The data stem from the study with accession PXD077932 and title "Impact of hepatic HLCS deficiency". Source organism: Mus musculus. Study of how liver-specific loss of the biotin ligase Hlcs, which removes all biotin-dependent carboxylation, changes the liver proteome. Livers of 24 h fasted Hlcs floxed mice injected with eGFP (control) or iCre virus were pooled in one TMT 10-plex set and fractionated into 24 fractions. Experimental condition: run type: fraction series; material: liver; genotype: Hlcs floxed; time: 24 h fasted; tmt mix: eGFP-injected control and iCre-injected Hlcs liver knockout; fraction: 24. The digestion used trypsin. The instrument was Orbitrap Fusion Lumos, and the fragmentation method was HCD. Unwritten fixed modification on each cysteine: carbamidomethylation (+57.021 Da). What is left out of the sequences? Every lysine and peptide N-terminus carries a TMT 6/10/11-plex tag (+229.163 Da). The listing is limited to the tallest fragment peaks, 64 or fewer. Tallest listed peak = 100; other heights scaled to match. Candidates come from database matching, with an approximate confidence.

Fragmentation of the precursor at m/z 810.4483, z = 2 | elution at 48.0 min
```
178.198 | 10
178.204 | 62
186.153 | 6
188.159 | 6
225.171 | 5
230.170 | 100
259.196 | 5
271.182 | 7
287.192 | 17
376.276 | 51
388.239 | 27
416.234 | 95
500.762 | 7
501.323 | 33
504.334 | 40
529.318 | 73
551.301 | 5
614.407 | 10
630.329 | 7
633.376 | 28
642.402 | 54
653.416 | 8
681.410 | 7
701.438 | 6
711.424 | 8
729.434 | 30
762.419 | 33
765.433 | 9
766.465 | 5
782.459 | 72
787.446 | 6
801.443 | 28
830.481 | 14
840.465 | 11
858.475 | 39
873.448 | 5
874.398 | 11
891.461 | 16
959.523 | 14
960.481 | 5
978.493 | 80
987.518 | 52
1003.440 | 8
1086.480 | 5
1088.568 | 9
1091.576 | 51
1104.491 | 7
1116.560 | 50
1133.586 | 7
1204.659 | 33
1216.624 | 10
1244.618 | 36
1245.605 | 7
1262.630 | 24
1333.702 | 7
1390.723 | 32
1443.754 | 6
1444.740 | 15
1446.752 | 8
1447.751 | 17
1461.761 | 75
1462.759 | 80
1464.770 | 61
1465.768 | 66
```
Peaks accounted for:
ion	m/z
y1 +K	376.28
y2 +Q	504.33
y3 +E	633.38
y4 +E	762.42
y5 +E	891.46
y6 +S	978.49
y7 +L	1091.58
y8 +I	1204.66
y9 +E	1333.70
b1 +G	287.19
b2 +E	416.23
b3 +I	529.32
b4 +L	642.40
b5 +S	729.43
b6 +E	858.48
b7 +E	987.52
b8 +E	1116.56
b9 +Q	1244.62
y5-H2O	873.45
y6-H2O	960.48
b5-H2O	711.42
b6-H2O	840.47
a1	259.20
a2	388.24
a3	501.32
a4	614.41
a5	701.44
a6	830.48
a7	959.52
a8	1088.57
a9	1216.62
p-H2O++	801.44
tag ion	230.17
Call: GEILSEEEQK (confident, 99%)
PTMs: only the fixed ones; Chemical formula: C64[13C]8H120N14[15N]2O25; Calculated mass: 1618.8820 Da; Error: +0.1 ppm; Share of listed intensity explained: 62%; Backbone bonds with an ion: 9 of 9; Protein match: Choline/ethanolamine kinase (Chkb, O55229); Neutral mass: 1618.882 Da; Order not fixed by the main ion series: none
Likely interfering peptide: GDVEEDETIPDSEQDIRPR (3+, m/z 810.39): b4 630.33, b6 874.40, b7 1003.44, b8 1104.49